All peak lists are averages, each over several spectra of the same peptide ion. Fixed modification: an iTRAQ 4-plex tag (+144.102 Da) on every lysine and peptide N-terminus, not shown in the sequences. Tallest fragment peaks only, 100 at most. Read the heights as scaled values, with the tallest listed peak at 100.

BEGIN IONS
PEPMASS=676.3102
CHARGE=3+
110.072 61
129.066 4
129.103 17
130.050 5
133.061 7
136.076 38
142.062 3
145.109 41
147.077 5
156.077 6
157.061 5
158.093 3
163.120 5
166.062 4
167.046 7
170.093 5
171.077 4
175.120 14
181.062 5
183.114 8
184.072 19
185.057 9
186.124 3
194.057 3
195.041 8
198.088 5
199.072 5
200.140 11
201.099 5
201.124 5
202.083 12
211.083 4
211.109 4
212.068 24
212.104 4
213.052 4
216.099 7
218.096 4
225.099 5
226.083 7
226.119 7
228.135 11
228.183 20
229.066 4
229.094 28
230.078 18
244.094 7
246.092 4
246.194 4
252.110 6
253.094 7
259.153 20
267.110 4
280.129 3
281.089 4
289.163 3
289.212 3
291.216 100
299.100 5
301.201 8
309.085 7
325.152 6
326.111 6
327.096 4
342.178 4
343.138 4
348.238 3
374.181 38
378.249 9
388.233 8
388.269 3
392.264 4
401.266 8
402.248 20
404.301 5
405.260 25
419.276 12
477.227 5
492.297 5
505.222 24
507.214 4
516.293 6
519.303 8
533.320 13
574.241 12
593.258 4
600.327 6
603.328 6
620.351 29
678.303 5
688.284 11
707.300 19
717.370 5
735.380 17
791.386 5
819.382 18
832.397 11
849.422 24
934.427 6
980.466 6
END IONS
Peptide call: NDMSNLNNMNDSNQK, 99%
PTMs: only the fixed ones
Elemental formula: C73[13C]6H131N25[15N]2O31S2
Monoisotopic mass: 2025.9088 Da
Organism: Plasmodium falciparum
Annotated peaks: 145.109: intact tag; 259.153: b1+; 291.216: y1+; 342.178: NLN internal; 374.181: b2+; 401.266: y2-H2O+; 402.248: y2-NH3+; 419.276: y2+; 477.227: a3+; 505.222: b3+; 516.293: y3-NH3+; 533.320: y3+; 574.241: b4-H2O+; 603.328: y4-NH3+; 620.351: y4+; 688.284: b5-H2O+; 717.370: y5-H2O+; 735.380: y5+; 791.386: a6+; 819.382: b6+; 832.397: y6-NH3+; 849.422: y6+; 980.466: y7+

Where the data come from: The sample was taken from Plasmodium falciparum. These are HCD spectra.